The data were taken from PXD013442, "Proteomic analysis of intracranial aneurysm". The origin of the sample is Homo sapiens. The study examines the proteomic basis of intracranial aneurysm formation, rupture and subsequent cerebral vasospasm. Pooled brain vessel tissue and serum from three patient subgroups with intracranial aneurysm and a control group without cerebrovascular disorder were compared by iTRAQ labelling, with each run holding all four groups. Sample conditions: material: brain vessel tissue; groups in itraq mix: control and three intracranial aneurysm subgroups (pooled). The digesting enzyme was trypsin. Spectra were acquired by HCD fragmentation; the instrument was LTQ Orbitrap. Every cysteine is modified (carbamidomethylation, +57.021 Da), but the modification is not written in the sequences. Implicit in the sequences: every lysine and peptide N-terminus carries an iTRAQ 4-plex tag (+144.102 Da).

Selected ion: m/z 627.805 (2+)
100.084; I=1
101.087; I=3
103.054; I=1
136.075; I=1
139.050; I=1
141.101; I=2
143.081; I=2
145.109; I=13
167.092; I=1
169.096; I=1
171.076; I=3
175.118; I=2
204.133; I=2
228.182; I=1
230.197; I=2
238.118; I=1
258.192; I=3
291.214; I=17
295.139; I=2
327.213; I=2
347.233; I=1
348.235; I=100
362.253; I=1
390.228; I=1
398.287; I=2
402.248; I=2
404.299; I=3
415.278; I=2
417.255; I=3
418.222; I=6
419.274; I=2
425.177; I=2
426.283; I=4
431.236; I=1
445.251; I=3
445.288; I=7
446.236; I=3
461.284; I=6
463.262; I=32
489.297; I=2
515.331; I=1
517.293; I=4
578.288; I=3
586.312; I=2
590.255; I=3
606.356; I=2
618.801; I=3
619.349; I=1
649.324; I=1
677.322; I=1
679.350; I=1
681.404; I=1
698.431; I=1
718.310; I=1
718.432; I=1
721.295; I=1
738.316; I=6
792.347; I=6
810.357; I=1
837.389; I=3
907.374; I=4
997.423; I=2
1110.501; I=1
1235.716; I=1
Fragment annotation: 145.109 [cleaved tag] | 230.197 [a1] | 258.192 [b1] | 291.214 [y1] | 348.235 [y2] | 390.228 [a2] | 418.222 [b2] | 445.251 [y3-H2O] | 446.236 [y3-NH3] | 463.262 [y3] | 489.297 [a3] | 517.293 [b3] | 578.288 [y4] | 618.801 [precursor-H2O++] | 649.324 [a4] | 677.322 [b4] | 721.295 [y5-NH3] | 738.316 [y5] | 792.347 [b5] | 837.389 [y6] | 907.374 [b6] | 997.423 [y7]
Match: ICVCDN(+0.98)GK
How sure: firm
Competing matches: none
Formula: C45[13C]6H87N13[15N]2O17S2 | Cleavages seen: 7 of 7 | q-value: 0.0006 | Source protein: Collagen alpha-1(I) chain (COL1A1, P02452) | Residues: 60-67 | Protein's organism: Homo sapiens | Order taken from the database: none